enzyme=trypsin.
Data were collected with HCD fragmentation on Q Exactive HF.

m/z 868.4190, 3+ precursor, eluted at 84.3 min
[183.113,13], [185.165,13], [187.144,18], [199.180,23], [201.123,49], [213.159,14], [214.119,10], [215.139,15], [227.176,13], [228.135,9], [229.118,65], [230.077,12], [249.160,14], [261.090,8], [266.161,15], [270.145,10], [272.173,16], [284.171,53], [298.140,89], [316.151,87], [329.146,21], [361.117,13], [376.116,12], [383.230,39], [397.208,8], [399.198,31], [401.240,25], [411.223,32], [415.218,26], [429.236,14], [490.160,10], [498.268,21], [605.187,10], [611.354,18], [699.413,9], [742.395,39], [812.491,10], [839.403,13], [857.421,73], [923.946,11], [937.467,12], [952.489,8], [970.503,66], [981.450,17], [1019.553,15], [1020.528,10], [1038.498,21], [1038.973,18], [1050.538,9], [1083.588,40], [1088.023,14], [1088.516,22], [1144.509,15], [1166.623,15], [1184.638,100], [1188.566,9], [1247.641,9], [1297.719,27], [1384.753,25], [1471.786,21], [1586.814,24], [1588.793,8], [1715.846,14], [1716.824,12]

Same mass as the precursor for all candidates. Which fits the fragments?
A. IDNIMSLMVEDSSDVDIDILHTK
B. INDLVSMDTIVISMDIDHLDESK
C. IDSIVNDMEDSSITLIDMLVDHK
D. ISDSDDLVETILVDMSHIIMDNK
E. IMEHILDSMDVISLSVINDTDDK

Choice C, IDSIVNDMEDSSITLIDMLVDHK. b and y ions with a match: 1 for A, 4 for B, 20 for C, 4 for D and 0 for E.

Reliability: fairly confident
Annotation: 185.165 internal IV-CO | 187.144 internal IT-CO | 199.180 internal LI-CO | 201.123 a2 | 213.159 internal IV | 214.119 internal VN | 215.139 internal IT | 227.176 internal LI | 229.118 b2 | 230.077 internal ND | 261.090 internal ME | 266.161 y2-H2O | 284.171 y2 | 298.140 b3-H2O | 316.151 b3 | 329.146 internal VND | 361.117 internal NDM | 376.116 internal DME | 399.198 y3 | 401.240 a4 | 411.223 b4-H2O | 415.218 internal DSIV | 429.236 b4 | 490.160 internal NDME | 498.268 y4 | 611.354 y5 | 742.395 y6 | 839.403 y7-H2O | 857.421 y7 | 923.946 y16++ | 952.489 y8-H2O | 970.503 y8 | 1038.498 y18++ | 1083.588 y9 | 1088.023 y19++ | 1088.516 y19++ M+1 | 1166.623 y10-H2O | 1184.638 y10 | 1297.719 y11 | 1384.753 y12 | 1471.786 y13 | 1586.814 y14 | 1715.846 y15